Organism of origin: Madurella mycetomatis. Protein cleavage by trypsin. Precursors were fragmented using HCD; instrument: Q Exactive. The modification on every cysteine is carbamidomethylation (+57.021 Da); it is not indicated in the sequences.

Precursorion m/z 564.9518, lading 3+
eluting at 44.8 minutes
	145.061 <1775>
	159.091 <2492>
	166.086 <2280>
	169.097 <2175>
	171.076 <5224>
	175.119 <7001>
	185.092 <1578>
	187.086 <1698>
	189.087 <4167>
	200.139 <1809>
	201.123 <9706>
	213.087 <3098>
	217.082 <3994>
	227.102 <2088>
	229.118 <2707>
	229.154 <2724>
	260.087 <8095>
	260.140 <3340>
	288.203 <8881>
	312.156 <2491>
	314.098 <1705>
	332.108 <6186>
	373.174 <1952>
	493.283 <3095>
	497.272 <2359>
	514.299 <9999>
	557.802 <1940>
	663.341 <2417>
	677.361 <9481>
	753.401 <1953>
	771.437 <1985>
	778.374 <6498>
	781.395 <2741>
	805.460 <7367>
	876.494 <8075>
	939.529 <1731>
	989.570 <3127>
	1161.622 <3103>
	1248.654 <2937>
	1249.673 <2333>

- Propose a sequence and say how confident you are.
  TDDISGDLAKYPELR (confident)

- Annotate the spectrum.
  175.119 is y1 +R | 288.203 is y2 +L | 514.299 is y4 +PE | 677.361 is y5 +Y | 805.460 is y6 +K | 876.494 is y7 +A | 989.570 is y8 +L | 1161.622 is y10 +GD | 1248.654 is y11 +S | 217.082 is b2 +TD | 332.108 is b3 +D | 497.272 is y4-NH3 | 314.098 is b3-H2O | 189.087 is a2 | 145.061 is internal SG | 200.139 is internal AK | 201.123 is internal IS | 227.102 is internal PE | 229.118 is internal DI | 260.087 is internal SGD | 373.174 is internal DISG

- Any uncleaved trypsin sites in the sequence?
  The number of missed sites is 1: after K10.